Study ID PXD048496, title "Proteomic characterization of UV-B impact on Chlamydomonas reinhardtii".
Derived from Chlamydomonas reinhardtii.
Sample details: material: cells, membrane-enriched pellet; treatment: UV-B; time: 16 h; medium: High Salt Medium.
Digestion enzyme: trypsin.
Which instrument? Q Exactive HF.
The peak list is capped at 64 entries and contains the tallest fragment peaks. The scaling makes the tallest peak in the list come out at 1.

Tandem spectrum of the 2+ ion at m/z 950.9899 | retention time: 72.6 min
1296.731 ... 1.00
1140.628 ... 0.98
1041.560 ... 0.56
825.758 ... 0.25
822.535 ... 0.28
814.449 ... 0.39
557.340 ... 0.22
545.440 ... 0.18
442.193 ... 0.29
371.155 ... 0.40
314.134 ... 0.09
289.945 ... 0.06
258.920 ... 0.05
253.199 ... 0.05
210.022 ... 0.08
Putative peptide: [Formyl]-GVEGAYGVVNLAGEPIATR - tentative
Measured neutral mass: 1899.965 Da
Assigned peaks:
557.340 → y5
814.449 → y8
1041.560 → y10
1140.628 → y11
1296.731 → y13
314.134 → b3
371.155 → b4
442.193 → b5